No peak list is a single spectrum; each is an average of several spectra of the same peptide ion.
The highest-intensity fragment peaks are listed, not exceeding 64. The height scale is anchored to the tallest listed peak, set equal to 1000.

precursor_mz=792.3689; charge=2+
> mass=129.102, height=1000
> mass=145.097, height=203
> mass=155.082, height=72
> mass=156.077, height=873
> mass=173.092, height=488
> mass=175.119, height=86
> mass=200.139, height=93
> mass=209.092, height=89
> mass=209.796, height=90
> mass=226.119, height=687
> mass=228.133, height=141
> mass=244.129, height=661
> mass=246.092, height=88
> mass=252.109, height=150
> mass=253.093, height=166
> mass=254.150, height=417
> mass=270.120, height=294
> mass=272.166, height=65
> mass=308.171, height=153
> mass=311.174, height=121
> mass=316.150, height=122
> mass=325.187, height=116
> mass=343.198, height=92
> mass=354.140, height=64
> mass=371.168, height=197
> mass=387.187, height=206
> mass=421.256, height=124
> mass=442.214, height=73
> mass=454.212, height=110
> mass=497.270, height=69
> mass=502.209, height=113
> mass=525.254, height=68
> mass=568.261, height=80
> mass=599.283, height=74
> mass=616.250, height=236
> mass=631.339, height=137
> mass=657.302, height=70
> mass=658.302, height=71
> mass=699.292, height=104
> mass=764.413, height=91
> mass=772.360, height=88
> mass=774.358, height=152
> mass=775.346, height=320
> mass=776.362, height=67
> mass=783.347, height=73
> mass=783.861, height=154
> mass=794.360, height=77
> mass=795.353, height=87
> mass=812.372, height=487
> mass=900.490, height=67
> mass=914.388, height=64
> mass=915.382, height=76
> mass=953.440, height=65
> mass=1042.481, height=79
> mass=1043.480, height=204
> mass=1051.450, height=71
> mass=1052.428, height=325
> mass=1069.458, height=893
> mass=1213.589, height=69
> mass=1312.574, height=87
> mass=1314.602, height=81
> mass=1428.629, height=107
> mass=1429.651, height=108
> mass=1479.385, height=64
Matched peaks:
y1+ +H	156.077
y2+ +N	270.120
y3+ +T	371.168
y4+ +M	502.209
y5+ +N	616.250
y7+ +PV	812.372
y9+ +PC[+57.0215]	1069.458
y10++ +K	599.283
y11+ +D	1312.574
b2+ +AT	173.092
b3+ +V	272.166
b4+ +D	387.187
b7+ +KPC[+57.0215]	772.360
b11+	1213.589
b12+ +T	1314.602
y2-H2O+	252.109
y2-NH3+	253.093
y3-NH3+	354.140
y7-H2O+	794.360
y7-NH3+	795.353
y9-H2O+	1051.450
y9-NH3+	1052.428
b2-H2O+	155.082
b3-H2O+	254.150
b5-H2O+	497.270
a2+	145.097
precursor-NH3++	783.861
DK internal	244.129
NM internal	246.092
PVN internal	311.174
TVD internal	316.150
VDK internal	343.198
PVNM internal	442.214
PC[+57.0215]PV internal	454.212
PC[+57.0215]PVN internal	568.261
PVNMTN internal	657.302
PC[+57.0215]PVNM internal	699.292
Ranked matches:
1. ATVDKPC[+57.0215]PVNMTNH, probability 99%
PTMs: carbamidomethylation on C7
Formula: C65H106N20O22S2
Explained intensity: 63%
Bond coverage: 10 of 13
Protein: Aldose 1-epimerase (galM, P0A9C3)
Residues: 162-175
Order not shown by the fragments: A1-T2, P6-C7, P8-V9

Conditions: Sample origin: Escherichia coli. Fragmented by HCD.